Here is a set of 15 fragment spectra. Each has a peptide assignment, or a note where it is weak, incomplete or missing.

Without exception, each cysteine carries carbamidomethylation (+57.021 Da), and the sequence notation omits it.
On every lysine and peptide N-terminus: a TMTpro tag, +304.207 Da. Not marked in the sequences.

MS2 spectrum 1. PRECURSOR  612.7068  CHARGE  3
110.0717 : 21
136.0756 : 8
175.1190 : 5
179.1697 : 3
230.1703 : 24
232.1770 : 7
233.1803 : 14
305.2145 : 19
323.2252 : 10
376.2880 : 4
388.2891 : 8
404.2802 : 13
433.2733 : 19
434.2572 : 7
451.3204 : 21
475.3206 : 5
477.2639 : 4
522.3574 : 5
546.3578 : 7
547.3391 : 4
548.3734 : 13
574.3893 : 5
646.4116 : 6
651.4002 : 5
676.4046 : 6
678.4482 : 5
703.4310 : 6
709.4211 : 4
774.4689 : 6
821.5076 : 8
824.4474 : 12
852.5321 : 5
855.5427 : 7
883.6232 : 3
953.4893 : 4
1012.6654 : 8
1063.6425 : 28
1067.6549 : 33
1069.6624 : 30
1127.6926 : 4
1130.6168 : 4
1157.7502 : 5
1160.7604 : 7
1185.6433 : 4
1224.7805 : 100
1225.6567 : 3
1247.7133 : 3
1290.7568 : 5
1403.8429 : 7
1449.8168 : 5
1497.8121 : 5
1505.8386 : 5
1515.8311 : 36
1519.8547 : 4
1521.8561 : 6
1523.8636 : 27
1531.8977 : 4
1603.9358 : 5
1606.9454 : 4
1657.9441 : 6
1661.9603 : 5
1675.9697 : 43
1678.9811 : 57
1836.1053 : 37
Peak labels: immonium Y = 136.0756, whole tag = 305.2145, b1 = 433.2733, y1 = 451.3204, b2 = 546.3578, b3 = 709.4211, b4 = 824.4474, y2 = 883.6232, b5 = 953.4893, y3 = 1012.6654, y4 = 1127.6926, y5 = 1290.7568, y6 = 1403.8429, parent = 1836.1053
Candidates, best first: {"QIYDEKK": "90%"}

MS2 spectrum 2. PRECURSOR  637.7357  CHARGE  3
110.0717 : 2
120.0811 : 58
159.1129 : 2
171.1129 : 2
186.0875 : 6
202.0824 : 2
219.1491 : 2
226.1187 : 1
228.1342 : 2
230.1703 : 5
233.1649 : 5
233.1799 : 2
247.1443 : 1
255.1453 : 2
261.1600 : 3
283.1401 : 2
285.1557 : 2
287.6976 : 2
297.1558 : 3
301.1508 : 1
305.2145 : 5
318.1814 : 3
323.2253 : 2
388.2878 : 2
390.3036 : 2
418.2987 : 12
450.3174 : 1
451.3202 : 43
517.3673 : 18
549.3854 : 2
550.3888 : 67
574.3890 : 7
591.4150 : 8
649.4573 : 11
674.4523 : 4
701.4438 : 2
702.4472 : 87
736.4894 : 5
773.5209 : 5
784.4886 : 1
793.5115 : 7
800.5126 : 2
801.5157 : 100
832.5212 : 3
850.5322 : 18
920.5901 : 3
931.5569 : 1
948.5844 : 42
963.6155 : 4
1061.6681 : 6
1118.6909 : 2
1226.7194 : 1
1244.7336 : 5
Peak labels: immonium F = 120.0811, internal LG = 171.1129, internal GQ = 186.0875, internal GGS = 202.0824, internal VF-CO = 219.1491, internal QV = 228.1342, internal FL-CO = 233.1649, internal VF = 247.1443, internal FL = 261.1600, internal VGQ = 285.1557, internal GGSV = 301.1508, whole tag = 305.2145, internal FLG = 318.1814, a1 = 390.3036, b1 = 418.2987, y1 = 451.3202, b2 = 517.3673, y2 = 550.3888, b3 = 574.3890, y3 = 649.4573, a4 = 674.4523, b4 = 702.4472, y4 = 736.4894, a5 = 773.5209, b5-NH3 = 784.4886, y5 = 793.5115, b5 = 801.5157, y6-H2O = 832.5212, y6 = 850.5322, a6 = 920.5901, b6-NH3 = 931.5569, b6 = 948.5844, y7 = 963.6155, b7 = 1061.6681, b8 = 1118.6909, b10-H2O = 1244.7336
Candidates, best first: {"LVGQVFLGGSVVK": "99%"}

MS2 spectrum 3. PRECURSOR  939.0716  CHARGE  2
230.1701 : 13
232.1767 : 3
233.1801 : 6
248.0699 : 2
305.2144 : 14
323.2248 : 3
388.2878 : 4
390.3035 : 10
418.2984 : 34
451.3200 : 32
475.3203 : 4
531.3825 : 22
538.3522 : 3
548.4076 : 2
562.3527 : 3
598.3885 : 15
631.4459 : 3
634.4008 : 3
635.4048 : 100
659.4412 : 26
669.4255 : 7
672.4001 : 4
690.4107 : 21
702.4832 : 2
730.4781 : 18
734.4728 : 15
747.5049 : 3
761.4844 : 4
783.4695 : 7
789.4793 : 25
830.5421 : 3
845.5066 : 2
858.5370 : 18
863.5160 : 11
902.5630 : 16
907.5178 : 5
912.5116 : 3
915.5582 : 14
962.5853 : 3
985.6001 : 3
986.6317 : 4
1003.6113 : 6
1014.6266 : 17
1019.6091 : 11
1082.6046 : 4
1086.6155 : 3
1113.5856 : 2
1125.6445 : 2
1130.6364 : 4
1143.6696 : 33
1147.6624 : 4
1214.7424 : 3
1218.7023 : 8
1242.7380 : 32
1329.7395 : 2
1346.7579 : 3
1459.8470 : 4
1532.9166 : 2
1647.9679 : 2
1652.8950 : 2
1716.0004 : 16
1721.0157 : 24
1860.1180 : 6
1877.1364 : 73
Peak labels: whole tag = 305.2144, a1 = 390.3035, b1 = 418.2984, y1 = 451.3200, b2 = 531.3825, y2 = 538.3522, a3 = 631.4459, y3 = 635.4048, b3 = 659.4412, a4 = 702.4832, b4 = 730.4781, y4 = 734.4728, a5 = 830.5421, y5-H2O = 845.5066, b5 = 858.5370, y5 = 863.5160, b6 = 915.5582, y6 = 962.5853, a7 = 986.6317, b7 = 1014.6266, y7 = 1019.6091, y8-NH3 = 1130.6364, b8 = 1143.6696, y8 = 1147.6624, a9 = 1214.7424, y9 = 1218.7023, b9 = 1242.7380, y10-NH3 = 1329.7395, y10 = 1346.7579, y11 = 1459.8470, parent = 1877.1364
Candidates, best first: {"LLQAQGVEVPSK": "99%"}

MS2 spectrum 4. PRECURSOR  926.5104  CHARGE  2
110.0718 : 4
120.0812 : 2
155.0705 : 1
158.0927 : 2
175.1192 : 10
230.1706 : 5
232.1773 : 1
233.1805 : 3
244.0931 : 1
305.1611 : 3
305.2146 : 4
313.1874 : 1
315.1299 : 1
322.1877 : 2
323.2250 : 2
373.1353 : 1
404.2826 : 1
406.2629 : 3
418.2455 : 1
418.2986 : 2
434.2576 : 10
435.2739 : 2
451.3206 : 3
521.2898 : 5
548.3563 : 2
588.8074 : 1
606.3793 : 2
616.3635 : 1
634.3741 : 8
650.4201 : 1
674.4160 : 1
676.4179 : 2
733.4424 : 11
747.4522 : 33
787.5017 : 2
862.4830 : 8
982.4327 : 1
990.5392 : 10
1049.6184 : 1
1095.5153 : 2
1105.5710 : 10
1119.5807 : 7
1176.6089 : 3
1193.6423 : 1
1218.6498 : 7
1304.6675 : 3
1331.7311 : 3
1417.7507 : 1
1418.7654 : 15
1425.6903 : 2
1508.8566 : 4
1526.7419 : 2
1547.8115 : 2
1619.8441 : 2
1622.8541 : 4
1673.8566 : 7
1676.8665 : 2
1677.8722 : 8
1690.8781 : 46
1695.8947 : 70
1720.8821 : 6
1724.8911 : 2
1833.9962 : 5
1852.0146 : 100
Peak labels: immonium F = 120.0812, y1-NH3 = 158.0927, y1 = 175.1192, y2-NH3 = 305.1611, whole tag = 305.2146, internal AQL = 313.1874, internal QDA = 315.1299, y2 = 322.1877, internal EQD = 373.1353, a1 = 406.2629, y3-NH3 = 418.2455, b1 = 434.2576, y3 = 435.2739, b2 = 521.2898, y4 = 548.3563, a3 = 606.3793, b3-H2O = 616.3635, b3 = 634.3741, y5 = 676.4179, b4 = 733.4424, y6 = 747.4522, b5 = 862.4830, b6 = 990.5392, b7 = 1105.5710, y9 = 1119.5807, b8 = 1176.6089, y10 = 1218.6498, b9 = 1304.6675, y11 = 1331.7311, b10 = 1417.7507, y12 = 1418.7654, parent = 1852.0146
Candidates, best first: {"ESLVEQDAQLLFR": "99%"}

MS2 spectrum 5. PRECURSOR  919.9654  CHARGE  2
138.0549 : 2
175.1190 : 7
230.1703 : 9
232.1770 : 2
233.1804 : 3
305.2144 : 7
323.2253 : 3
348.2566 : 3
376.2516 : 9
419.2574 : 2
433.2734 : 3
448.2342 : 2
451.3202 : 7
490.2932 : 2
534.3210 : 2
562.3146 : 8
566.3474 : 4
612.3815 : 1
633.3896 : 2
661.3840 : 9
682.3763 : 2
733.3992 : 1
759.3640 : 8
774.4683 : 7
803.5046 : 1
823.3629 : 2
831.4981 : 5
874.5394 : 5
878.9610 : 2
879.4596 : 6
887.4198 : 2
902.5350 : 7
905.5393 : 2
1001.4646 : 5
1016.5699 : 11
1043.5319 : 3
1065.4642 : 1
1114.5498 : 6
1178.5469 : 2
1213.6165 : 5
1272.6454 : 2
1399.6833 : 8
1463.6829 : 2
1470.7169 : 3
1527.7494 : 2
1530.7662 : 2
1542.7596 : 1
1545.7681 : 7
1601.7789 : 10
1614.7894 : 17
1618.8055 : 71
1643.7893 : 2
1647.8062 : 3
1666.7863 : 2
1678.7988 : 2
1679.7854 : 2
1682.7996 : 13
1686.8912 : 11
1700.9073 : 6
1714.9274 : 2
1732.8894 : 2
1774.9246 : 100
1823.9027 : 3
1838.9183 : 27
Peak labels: y1 = 175.1190, whole tag = 305.2144, a1 = 348.2566, b1 = 376.2516, b2 = 433.2734, y4 = 448.2342, a3 = 534.3210, b3 = 562.3146, a4 = 633.3896, b4 = 661.3840, y7-CH4SO = 759.3640, b5 = 774.4683, y7 = 823.3629, y8-CH4SO = 887.4198, y9-CH4SO = 1001.4646, b7 = 1016.5699, y9 = 1065.4642, y10-CH4SO = 1114.5498, y10 = 1178.5469, y11-CH4SO = 1213.6165, y13-CH4SO = 1399.6833, y13 = 1463.6829, parent = 1838.9183
Candidates, best first: {"AGEVLNQPM[+15.9949]MMAAR": "45%", "AGEVLNQPMM[+15.9949]MAAR": "40%", "none of these": "15%"}
Localization is not certain.

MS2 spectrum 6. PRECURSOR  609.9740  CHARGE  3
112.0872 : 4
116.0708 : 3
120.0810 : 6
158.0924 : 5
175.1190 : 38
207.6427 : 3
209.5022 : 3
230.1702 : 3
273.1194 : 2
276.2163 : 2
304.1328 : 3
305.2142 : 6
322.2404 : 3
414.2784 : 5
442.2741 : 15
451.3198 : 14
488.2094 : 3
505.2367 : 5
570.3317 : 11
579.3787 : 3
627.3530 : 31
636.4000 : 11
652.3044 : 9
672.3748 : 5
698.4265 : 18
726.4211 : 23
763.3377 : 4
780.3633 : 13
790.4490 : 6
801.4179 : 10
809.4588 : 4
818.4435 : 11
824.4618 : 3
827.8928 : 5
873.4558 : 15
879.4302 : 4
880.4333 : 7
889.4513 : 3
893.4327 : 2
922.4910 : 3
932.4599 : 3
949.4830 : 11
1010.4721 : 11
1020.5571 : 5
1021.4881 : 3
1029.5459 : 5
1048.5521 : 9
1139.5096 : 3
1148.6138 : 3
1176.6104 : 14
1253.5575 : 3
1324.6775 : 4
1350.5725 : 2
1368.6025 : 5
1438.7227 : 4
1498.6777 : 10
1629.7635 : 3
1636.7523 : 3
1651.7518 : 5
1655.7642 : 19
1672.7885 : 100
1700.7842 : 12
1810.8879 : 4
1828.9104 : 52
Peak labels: immonium R-NH3 = 112.0872, immonium F = 120.0810, y1-NH3 = 158.0924, y1 = 175.1190, y2-NH3 = 273.1194, whole tag = 305.2142, y4-NH3 = 488.2094, y4 = 505.2367, y5 = 652.3044, b3-NH3 = 672.3748, y6-NH3 = 763.3377, y6 = 780.3633, a4 = 790.4490, b4-NH3 = 801.4179, b4 = 818.4435, y7 = 879.4302, b5-NH3 = 932.4599, b5 = 949.4830, y8 = 1010.4721, a6 = 1020.5571, b6 = 1048.5521, y9 = 1139.5096, a7 = 1148.6138, b7 = 1176.6104, y10 = 1253.5575, y11-NH3 = 1350.5725
Candidates, best first: {"RNNEMVQFNTDR": "99%"}

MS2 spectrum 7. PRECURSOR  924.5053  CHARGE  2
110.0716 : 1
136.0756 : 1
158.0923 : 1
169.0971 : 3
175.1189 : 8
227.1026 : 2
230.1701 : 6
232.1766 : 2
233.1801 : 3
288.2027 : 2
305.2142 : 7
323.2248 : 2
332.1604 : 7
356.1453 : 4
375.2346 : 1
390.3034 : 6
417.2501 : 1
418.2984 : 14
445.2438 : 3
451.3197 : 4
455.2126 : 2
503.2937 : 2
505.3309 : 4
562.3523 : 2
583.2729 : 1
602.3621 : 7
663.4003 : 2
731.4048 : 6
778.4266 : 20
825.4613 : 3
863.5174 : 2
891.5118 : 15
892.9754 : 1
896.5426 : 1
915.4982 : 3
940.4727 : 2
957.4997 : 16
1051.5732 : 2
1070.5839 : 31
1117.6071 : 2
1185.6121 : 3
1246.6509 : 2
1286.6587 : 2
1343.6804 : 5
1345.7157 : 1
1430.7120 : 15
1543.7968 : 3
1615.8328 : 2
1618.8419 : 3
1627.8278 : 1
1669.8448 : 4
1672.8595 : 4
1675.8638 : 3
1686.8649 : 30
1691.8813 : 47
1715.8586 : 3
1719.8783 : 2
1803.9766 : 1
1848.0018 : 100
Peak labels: y1-NH3 = 158.0923, y1 = 175.1189, internal PE = 227.1026, y2 = 288.2027, whole tag = 305.2142, internal PEE = 356.1453, y3 = 375.2346, a1 = 390.3034, b1 = 418.2984, internal DIPE = 455.2126, y4 = 503.2937, b2 = 505.3309, b3 = 562.3523, internal PEEVQ = 583.2729, y5 = 602.3621, b4 = 663.4003, y6 = 731.4048, b5 = 778.4266, a6 = 863.5174, b6 = 891.5118, parent-H2O²⁺ = 915.4982, y8-NH3 = 940.4727, y8 = 957.4997, y9 = 1070.5839, b8 = 1117.6071, y10 = 1185.6121, b9 = 1246.6509, y11 = 1286.6587, y12 = 1343.6804, b10 = 1345.7157, y13 = 1430.7120, parent = 1848.0018
Candidates, best first: {"LSGTDIPEEVQSIR": "99%"}

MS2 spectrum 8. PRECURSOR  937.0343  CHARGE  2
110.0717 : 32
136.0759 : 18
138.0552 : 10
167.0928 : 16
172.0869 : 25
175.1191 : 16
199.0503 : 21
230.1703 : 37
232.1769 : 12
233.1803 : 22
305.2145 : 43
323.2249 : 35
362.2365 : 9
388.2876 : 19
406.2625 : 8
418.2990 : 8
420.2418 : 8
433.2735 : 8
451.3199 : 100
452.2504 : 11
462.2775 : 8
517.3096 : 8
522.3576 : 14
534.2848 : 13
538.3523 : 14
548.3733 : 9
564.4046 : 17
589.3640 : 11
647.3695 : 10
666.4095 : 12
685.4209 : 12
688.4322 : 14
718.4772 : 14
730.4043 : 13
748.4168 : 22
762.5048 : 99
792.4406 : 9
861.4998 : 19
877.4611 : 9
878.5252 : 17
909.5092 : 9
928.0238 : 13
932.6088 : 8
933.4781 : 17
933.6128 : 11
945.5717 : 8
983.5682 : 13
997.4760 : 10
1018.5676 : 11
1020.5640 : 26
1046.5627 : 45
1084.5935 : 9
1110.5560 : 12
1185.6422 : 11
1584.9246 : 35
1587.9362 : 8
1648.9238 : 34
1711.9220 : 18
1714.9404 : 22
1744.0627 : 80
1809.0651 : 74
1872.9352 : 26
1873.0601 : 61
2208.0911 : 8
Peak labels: immonium Y = 136.0759, whole tag = 305.2145, b1 = 362.2365, y1 = 451.3199, y2 = 522.3576, y8-NH3²⁺ = 534.2848, b3 = 589.3640, y3 = 685.4209, b4 = 688.4322, b7 = 945.5717, y8 = 1084.5935, y9 = 1185.6422, parent = 1873.0601
Candidates, best first: {"GNLVTGVGADYAK": "99%"}

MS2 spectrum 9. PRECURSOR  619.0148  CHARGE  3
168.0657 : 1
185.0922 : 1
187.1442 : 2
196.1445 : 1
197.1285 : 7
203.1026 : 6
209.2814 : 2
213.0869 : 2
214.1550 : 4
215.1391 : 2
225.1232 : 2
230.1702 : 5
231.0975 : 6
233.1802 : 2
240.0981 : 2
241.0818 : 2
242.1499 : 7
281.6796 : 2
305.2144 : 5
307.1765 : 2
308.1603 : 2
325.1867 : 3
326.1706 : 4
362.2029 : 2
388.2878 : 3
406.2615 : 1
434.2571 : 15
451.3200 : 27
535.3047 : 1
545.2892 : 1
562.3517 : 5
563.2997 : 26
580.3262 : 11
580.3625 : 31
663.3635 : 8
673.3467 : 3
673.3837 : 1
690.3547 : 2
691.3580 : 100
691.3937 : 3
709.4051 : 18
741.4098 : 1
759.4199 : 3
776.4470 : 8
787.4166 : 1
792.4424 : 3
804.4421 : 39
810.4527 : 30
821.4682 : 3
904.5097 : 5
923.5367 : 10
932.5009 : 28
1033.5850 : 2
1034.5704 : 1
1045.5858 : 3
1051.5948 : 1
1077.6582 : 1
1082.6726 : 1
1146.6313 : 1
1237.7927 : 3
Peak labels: internal IT-CO = 187.1442, internal IT-H2O = 197.1285, internal TE-CO = 203.1026, internal TE-H2O = 213.0869, internal QI-CO = 214.1550, internal IT = 215.1391, internal TE = 231.0975, internal QI = 242.1499, y2-H2O²⁺ = 281.6796, whole tag = 305.2144, a1 = 406.2615, b1 = 434.2571, y1 = 451.3200, a2 = 535.3047, b2-H2O = 545.2892, y2-H2O = 562.3517, b2 = 563.2997, y2 = 580.3625, a3 = 663.3635, b3-H2O = 673.3467, b3 = 691.3580, y3-H2O = 691.3937, y3 = 709.4051, a4 = 776.4470, b4-NH3 = 787.4166, y4-H2O = 792.4424, b4 = 804.4421, y4 = 810.4527, a5 = 904.5097, y5 = 923.5367, b5 = 932.5009, y6-H2O = 1033.5850, y6-NH3 = 1034.5704, b6 = 1045.5858, y6 = 1051.5948, b7 = 1146.6313
Candidates, best first: {"EEQIQITEEK": "99%"}

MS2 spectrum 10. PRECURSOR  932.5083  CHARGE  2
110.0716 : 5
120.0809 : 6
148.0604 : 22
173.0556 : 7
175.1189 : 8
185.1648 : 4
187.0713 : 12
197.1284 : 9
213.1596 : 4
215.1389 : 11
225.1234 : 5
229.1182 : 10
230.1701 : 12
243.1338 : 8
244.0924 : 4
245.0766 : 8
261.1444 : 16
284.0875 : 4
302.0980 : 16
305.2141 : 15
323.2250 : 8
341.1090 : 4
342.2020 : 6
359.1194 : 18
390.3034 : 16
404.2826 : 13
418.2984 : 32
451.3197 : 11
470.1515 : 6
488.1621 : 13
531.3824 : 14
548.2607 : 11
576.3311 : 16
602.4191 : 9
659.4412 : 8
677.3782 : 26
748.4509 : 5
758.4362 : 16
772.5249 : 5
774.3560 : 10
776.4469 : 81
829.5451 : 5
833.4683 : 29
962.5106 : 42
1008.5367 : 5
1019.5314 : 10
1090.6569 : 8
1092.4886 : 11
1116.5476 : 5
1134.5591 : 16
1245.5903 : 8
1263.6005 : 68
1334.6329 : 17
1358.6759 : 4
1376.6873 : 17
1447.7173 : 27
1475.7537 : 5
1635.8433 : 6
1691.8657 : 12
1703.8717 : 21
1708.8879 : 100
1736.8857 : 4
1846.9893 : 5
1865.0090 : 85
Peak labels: immonium F = 120.0809, y1 = 175.1189, whole tag = 305.2141, a1 = 390.3034, b1 = 418.2984, b2 = 531.3824, y4 = 548.2607, b3 = 602.4191, b4 = 659.4412, b5 = 772.5249, y6 = 774.3560, b6 = 829.5451, b8 = 1090.6569, y9 = 1092.4886
Candidates, best first: {"ILAGLGFNPEMQNR": "90%"}

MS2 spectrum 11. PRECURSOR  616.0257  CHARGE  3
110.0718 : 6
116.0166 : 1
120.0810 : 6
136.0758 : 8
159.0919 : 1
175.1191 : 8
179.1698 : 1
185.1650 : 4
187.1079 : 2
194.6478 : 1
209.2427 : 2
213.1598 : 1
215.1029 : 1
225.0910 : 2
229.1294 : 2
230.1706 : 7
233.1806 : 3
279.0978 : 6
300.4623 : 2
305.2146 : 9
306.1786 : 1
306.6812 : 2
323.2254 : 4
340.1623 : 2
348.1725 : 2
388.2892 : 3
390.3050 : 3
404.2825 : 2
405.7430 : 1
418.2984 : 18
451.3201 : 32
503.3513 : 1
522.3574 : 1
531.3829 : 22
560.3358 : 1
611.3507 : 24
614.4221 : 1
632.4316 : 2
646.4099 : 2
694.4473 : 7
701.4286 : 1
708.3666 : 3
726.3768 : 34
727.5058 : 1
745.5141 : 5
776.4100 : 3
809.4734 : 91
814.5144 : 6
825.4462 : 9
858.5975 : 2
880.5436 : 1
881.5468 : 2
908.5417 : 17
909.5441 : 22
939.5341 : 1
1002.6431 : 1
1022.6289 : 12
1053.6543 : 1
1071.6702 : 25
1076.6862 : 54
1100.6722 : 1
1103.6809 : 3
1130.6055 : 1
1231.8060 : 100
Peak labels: immonium Y = 136.0758, internal VL-CO = 185.1650, internal DV-CO = 187.1079, internal VL = 213.1598, internal DV = 215.1029, internal YD = 279.0978, whole tag = 305.2146, y2²⁺ = 306.1786, a1 = 390.3050, b1 = 418.2984, y1 = 451.3201, b2 = 531.3829, y2 = 611.3507, b3 = 694.4473, y3-H2O = 708.3666, y3 = 726.3768, b4 = 809.4734, y4 = 825.4462, a5 = 880.5436, b5 = 908.5417
Candidates, best first: {"LLYDVLVDCK": "99%"}

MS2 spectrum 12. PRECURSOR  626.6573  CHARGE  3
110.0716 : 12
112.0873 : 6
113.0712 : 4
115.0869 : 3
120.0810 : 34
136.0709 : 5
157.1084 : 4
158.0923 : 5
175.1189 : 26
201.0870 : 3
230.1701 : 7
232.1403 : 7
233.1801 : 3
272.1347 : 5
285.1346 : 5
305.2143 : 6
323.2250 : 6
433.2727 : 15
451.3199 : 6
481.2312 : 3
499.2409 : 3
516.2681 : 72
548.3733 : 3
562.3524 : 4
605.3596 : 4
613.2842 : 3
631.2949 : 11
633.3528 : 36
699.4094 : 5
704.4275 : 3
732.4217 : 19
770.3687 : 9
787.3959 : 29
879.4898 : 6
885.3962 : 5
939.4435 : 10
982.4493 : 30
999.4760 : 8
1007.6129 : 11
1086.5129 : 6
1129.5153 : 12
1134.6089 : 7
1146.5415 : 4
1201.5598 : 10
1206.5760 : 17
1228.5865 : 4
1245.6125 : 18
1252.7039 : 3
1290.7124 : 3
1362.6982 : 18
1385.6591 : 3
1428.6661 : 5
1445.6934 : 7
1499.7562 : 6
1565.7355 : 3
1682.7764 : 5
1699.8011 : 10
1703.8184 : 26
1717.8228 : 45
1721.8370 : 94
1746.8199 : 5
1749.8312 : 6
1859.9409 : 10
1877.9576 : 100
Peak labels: immonium H = 110.0716, immonium R-NH3 = 112.0873, immonium F = 120.0810, y1-H2O = 157.1084, y1-NH3 = 158.0923, y1 = 175.1189, internal AE = 201.0870, y2 = 232.1403, internal DR = 272.1347, internal HF = 285.1346, whole tag = 305.2143, b1 = 433.2727, y4-NH3 = 499.2409, y4 = 516.2681, a3 = 605.3596, y5-H2O = 613.2842, y5 = 631.2949, b3 = 633.3528, a4 = 704.4275, b4 = 732.4217, y6-NH3 = 770.3687, y6 = 787.3959, b5 = 879.4898, y7-NH3 = 885.3962, y8-NH3 = 982.4493, y8 = 999.4760, y9-NH3 = 1129.5153, y9 = 1146.5415, y10-NH3 = 1228.5865, y10 = 1245.6125, b9 = 1362.6982, y12-NH3 = 1428.6661, y12 = 1445.6934, b10 = 1499.7562, parent = 1877.9576
Candidates, best first: {"QAEVFPDRDHFGR": "99%"}

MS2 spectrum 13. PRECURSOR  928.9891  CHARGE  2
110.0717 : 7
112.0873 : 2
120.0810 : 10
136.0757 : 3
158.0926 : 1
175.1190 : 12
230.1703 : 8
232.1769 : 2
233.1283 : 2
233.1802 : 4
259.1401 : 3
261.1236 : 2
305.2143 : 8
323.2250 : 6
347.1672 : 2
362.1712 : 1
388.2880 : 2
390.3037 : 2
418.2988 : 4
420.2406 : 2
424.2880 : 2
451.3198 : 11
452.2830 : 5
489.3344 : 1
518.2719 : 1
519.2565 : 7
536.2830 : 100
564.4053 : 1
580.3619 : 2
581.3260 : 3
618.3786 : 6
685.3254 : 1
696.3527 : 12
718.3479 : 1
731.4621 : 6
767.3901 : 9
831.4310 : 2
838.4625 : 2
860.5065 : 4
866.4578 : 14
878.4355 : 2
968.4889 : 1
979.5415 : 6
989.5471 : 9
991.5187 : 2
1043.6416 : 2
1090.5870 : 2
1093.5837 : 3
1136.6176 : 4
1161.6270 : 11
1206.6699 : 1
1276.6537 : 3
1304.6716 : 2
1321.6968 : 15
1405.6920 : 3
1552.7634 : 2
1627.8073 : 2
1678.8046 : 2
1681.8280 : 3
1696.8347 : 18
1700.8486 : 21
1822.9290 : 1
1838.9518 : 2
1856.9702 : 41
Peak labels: immonium R-NH3 = 112.0873, immonium F = 120.0810, immonium Y = 136.0757, y1-NH3 = 158.0926, y1 = 175.1190, internal PY-CO = 233.1283, y2-NH3 = 259.1401, internal PY = 261.1236, whole tag = 305.2143, internal PYT = 362.1712, a1 = 424.2880, b1 = 452.2830, y4-H2O = 518.2719, y4-NH3 = 519.2565, y4 = 536.2830, b2 = 581.3260, b3 = 696.3527, b4 = 767.3901, a5 = 838.4625, b5 = 866.4578, y7 = 878.4355, b6 = 979.5415, y8 = 991.5187, y9 = 1090.5870, b7 = 1093.5837, y10 = 1161.6270, b8 = 1206.6699, y11 = 1276.6537, b9-NH3 = 1304.6716, b9 = 1321.6968, y12 = 1405.6920, parent = 1856.9702
Candidates, best first: {"FEDAVINLDPYTR": "99%"}

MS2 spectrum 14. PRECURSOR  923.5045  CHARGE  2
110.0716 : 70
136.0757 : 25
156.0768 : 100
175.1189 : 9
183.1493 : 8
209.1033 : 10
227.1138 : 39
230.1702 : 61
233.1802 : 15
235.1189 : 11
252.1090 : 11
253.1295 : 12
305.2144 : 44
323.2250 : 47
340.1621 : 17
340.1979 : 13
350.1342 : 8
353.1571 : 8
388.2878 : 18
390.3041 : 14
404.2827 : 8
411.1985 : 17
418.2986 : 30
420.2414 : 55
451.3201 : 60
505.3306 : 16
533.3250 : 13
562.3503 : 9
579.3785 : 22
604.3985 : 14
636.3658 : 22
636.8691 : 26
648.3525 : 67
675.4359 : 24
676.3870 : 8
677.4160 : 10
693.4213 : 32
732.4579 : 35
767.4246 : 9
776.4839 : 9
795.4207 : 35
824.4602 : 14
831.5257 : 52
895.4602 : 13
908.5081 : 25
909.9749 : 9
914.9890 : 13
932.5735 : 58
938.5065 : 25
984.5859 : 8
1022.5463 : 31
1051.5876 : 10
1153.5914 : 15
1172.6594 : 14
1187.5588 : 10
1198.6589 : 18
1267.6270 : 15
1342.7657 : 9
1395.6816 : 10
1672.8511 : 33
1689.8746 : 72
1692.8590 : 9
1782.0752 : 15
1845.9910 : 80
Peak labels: whole tag = 305.2144, b1 = 420.2414, y1 = 451.3201, a2 = 505.3306, b2 = 533.3250, y2-NH3 = 562.3503, y2 = 579.3785, b3 = 648.3525, y3 = 693.4213, a4 = 767.4246, b4 = 795.4207, y4 = 824.4602, b5 = 908.5081, parent-NH3²⁺ = 914.9890, y5 = 938.5065, b6 = 1022.5463, y6 = 1051.5876, b7 = 1153.5914, y7 = 1198.6589, b8 = 1267.6270, b9 = 1395.6816, parent = 1845.9910
Candidates, best first: {"DIDFLNMNQK": "99%"}

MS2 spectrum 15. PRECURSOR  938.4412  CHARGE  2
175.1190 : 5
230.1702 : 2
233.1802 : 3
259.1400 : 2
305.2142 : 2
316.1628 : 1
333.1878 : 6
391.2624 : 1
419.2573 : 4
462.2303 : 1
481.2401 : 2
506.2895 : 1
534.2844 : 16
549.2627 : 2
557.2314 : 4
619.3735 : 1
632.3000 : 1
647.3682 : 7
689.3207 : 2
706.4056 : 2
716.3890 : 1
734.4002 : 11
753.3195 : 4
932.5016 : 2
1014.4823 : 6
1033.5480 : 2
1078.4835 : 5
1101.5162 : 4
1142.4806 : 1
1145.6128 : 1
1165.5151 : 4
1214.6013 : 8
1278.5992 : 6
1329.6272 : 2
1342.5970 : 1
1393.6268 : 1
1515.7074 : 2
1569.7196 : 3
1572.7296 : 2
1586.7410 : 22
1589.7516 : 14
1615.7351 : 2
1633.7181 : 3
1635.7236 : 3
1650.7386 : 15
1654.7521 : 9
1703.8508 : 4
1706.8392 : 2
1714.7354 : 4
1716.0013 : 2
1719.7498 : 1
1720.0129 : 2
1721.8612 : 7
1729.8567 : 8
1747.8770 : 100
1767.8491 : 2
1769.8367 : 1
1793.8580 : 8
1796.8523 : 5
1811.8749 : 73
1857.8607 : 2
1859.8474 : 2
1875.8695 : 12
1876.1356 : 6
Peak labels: y1 = 175.1190, y2-NH3 = 259.1400, whole tag = 305.2142, y3-NH3 = 316.1628, y3 = 333.1878, a1 = 391.2624, b1 = 419.2573, y4 = 462.2303, a2 = 506.2895, b2 = 534.2844, y5 = 549.2627, a3 = 619.3735, y6-CH4SO = 632.3000, b3 = 647.3682, a4 = 706.4056, b4-H2O = 716.3890, b4 = 734.4002, b6 = 932.5016, b7 = 1033.5480, y10-CH4SO = 1078.4835, y10 = 1142.4806, y11-CH4SO = 1165.5151, y12-CH4SO = 1278.5992, y12 = 1342.5970, y13-CH4SO = 1393.6268, parent = 1875.8695
Candidates, best first: {"NDLSPTTM[+15.9949]M[+15.9949]SEGTR": "90%"}

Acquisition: Source organism: Python bivittatus. The study asks how post-prandial cardiac hypertrophy in Burmese pythons regresses during fasting after a meal. Python ventricular tissue from several feeding timepoints (2 pythons per timepoint, 2 preparations per ventricle) was profiled by TMT-based proteomics alongside transcriptomics, and FoxO1 function was tested in cultured cardiomyocytes treated with post-fed python plasma. Protein cleavage by trypsin. The instrument in this experiment was Q Exactive HF-X. Charge deconvolution was applied to those fragments whose charge was readable.